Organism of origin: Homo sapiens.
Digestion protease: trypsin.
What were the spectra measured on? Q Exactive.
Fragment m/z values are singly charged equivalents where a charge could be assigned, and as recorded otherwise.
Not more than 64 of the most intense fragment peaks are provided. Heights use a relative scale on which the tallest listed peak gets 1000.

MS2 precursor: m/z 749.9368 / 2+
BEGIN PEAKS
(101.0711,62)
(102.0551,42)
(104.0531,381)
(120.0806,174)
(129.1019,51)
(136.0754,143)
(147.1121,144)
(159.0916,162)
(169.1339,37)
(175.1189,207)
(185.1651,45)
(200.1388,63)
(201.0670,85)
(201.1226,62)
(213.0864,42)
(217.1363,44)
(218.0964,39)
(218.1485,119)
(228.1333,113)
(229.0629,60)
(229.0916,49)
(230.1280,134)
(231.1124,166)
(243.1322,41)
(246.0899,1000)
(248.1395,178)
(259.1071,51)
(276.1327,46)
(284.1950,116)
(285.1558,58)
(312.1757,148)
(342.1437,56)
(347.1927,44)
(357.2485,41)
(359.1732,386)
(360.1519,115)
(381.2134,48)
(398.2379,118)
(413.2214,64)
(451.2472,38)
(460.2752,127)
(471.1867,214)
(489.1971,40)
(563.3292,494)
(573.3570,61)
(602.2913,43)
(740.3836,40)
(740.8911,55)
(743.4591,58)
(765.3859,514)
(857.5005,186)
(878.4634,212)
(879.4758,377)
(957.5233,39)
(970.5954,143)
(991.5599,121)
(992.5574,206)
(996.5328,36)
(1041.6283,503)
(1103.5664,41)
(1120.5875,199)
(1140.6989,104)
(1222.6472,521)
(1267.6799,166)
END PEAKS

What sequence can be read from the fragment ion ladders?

Precursor at m/z 749.9368 and 2+, hence neutral mass 1497.859 Da.

y series from the C-terminal end, starting value H2O + H+ (19.018):
y1 147.1121: +128.0943 = K
y2 218.1485: +71.0364 = A
y3 347.1927: +129.0442 = E
y4 460.2752: +113.0825 = L/I
y5 573.3570: +113.0818 = L/I
y7 743.4591: +170.1021 = possibly A + V, or G + L/I (order not shown)
y8 857.5005: +114.0414 = N
y9 970.5954: +113.0949 = L/I
y10 1041.6283: +71.0329 = A
y11 1140.6989: +99.0706 = V
Step from the final y ion to the whole peptide (MH+): 358.17 = residues not identified by this step

b series, reading in from the N-terminus, initial value a proton (1.007):
b2 246.0899: +245.0826 = possibly M + N (order not shown)
b3 359.1732: +113.0833 = L/I

Result: <gap 245.0826>LVALN<gap 170.1021>LLEAK, incomplete where a mass is shown. Read L as L or I.

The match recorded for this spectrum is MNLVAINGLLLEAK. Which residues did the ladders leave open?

MN accounts for the 245.0826 gap (calc. 245.083).
GL accounts for the 170.1021 gap (calc. 170.106).
Its calculated mass is 1497.859 Da, and the precursor gives 1497.859.

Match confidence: 0.99
Fragment ions: immonium E at 102.0551 | immonium M at 104.0531 | y1-18 at 129.1019 | y1 at 147.1121 | y2-18 at 200.1388 | y2-17 at 201.1226 | a2 at 218.0964 | y2 at 218.1485 | b2-17 at 229.0629 | b2 at 246.0899 | int LVA at 284.1950 | int ING at 285.1558 | b3-17 at 342.1437 | y3 at 347.1927 | b3 at 359.1732 | int NLVA at 398.2379 | y4 at 460.2752 | y5 at 573.3570 | y7 at 743.4591 | y8 at 857.5005 | y9 at 970.5954 | y10 at 1041.6283 | y11 at 1140.6989